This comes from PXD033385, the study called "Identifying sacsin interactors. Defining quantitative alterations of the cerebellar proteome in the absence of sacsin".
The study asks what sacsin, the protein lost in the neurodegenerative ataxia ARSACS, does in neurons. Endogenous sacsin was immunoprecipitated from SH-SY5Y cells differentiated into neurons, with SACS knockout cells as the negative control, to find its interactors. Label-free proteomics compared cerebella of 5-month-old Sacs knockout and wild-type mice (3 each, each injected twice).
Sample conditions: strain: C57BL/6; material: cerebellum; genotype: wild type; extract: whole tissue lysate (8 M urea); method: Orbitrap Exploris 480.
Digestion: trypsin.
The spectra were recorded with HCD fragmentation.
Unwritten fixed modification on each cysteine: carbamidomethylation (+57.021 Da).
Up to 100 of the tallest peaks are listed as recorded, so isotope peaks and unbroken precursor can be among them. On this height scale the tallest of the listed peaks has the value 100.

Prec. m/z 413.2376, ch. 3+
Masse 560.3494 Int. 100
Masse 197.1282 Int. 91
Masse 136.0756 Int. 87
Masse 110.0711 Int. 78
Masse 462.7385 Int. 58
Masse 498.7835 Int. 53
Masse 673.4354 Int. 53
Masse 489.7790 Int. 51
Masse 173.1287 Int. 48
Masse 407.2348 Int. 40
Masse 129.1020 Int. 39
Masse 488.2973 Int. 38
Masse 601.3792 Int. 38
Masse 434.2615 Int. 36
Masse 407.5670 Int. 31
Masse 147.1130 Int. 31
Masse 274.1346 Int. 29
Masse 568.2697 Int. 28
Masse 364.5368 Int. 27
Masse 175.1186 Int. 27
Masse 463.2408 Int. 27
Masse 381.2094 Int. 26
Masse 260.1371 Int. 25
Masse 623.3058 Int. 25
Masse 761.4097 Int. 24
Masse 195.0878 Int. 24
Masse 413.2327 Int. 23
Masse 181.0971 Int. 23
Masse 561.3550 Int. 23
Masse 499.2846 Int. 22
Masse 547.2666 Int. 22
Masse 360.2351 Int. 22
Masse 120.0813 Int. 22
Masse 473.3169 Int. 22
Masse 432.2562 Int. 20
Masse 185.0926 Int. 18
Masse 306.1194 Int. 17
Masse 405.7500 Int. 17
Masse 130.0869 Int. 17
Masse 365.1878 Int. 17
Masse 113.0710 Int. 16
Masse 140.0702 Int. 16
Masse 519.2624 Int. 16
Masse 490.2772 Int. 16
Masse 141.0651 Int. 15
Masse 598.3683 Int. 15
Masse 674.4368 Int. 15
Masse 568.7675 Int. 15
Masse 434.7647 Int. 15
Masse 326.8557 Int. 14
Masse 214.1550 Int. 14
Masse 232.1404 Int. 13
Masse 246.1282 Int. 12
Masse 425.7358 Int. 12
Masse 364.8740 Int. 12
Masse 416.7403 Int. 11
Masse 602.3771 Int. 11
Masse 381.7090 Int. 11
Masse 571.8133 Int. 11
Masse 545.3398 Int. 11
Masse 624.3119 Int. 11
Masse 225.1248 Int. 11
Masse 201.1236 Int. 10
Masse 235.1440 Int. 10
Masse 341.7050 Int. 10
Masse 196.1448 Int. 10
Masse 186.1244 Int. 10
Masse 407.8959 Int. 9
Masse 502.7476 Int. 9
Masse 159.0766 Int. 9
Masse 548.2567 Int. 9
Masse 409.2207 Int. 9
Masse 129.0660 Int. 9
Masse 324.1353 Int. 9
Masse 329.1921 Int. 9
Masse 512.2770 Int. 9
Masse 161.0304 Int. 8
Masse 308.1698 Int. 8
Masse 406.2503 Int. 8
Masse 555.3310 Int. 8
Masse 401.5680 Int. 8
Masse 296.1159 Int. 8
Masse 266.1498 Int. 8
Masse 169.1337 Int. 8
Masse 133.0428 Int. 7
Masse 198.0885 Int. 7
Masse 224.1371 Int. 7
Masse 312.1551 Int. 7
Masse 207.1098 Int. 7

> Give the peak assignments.
ion	m/z
y1 +K	147.1130
y3 +GR	360.2351
y4 +L	473.3169
y5 +S	560.3494
y6 +L	673.4354
y7++ +H	405.7500
y8++ +G	434.2615
y9++ +E	498.7835
y10++ +L	555.3310
y1-H2O	129.1020
y1-NH3	130.0869
y9-H2O++	489.7790
b2-H2O	224.1371
b2-NH3	225.1248
b5-H2O	547.2666
b5-H2O++	274.1346
a2	214.1550
precursor-H2O+++	407.2348
internal GHL	308.1698
imm(H)	110.0711
y7++ iso1	406.2503
precursor-H2O+++ iso1	407.5670
y8++ iso1	434.7647
y9-H2O++ iso1	490.2772
y9++ iso1	499.2846
y5 iso1	561.3550
y6 iso1	674.4368

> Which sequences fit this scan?
QLEGHLSLGRK (firm)

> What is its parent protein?
Peroxisomal membrane protein 11B (Pex11b, Q9Z210, Mus musculus), residues 47 to 57; it is shared, with other genes numbering 1.

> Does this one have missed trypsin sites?
Yes, 1; the enzyme did not cut after R10.

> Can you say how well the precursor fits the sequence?
-2.3 ppm, based on a calculated m/z of 413.2386.